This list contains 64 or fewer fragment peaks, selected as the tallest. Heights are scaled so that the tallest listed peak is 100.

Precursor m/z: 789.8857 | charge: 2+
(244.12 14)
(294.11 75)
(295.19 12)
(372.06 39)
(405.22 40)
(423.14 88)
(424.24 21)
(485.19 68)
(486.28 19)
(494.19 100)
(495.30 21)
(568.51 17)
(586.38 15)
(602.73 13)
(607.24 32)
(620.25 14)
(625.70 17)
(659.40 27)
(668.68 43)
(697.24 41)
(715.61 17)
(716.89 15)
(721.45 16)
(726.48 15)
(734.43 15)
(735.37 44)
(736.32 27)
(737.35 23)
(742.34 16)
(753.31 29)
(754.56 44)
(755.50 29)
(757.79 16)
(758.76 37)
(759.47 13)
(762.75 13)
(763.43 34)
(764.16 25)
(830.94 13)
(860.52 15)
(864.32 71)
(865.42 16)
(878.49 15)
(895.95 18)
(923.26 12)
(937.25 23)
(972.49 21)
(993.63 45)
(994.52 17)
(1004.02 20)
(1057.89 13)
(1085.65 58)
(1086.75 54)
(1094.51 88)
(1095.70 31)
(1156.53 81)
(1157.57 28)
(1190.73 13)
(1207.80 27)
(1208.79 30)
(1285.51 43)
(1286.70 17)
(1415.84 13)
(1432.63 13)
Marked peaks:
m/z 294.11: y2+
m/z 423.14: y3+
m/z 494.19: y4+
m/z 607.24: y5+
m/z 735.37: y6+
m/z 864.32: y7+
m/z 1094.51: y9+
m/z 668.68: y11++
m/z 244.12: b2+
m/z 372.06: b3+
m/z 485.19: b4+
m/z 972.49: b8+
m/z 1156.53: b10+
m/z 1285.51: b11+
m/z 1432.63: b12+
m/z 659.40: y11-H2O++
m/z 697.24: b6-H2O+
m/z 424.24: y3+ isotope
m/z 486.28: b4+ isotope
m/z 495.30: y4+ isotope
m/z 736.32: y6+ isotope
m/z 865.42: y7+ isotope
m/z 1095.70: y9+ isotope
m/z 1157.57: b10+ isotope
m/z 1286.70: b11+ isotope
Rank 1: [Carbamidomethyl]-ADQLTEEQIAEFK
Certainty: moderate
Alternatives: n/a
Observed mass: 1577.757 Da

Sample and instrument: Organism: Homo sapiens. Sample details: strain: 38HK (HPV38 E6/E7-transformed keratinocytes); material: nuclear protein extract; extract: tandem affinity purification (IgG then calmodulin). Enzymatic digestion was performed using trypsin. Spectra from LTQ Orbitrap Elite, fragmentation method CID. Fragment masses are of low resolution, good to about 0.5 m/z.